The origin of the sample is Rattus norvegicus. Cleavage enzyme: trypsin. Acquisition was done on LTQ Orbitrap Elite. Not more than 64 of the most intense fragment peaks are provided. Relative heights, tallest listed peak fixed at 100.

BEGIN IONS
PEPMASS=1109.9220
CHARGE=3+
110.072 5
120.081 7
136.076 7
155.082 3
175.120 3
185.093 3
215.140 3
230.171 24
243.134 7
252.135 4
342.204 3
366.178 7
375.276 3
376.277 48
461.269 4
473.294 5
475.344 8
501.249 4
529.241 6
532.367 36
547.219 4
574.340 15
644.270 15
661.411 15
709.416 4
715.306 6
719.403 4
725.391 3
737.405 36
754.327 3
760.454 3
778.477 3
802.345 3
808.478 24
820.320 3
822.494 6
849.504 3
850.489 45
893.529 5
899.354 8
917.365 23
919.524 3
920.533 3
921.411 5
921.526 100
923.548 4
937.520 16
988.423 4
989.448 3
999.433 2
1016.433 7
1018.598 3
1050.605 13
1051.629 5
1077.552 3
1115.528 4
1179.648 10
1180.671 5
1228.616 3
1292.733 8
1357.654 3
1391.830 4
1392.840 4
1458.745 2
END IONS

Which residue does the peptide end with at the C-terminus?
Lysine, written K.

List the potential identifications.
  [TMT6plex]-GSVTYIAPPGNYDASDVVLELEFEGVK[TMT6plex], confident

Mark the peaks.
376.277: y1
475.344: y2
532.367: y3
661.411: y4
808.478: y5
937.520: y6
1050.605: y7
1179.648: y8
1292.733: y9
473.294: b3
574.340: b4
737.405: b5
850.489: b6
921.526: b7
822.494: a6
893.529: a7
155.082: int PG
215.140: int LE-CO
243.134: int LE
252.135: int PPG
342.204: int VLE
366.178: int PPGN
529.241: int PPGNY
547.219: int PGNYD
644.270: int PPGNYD
120.081: immonium F
136.076: immonium Y
230.171: whole tag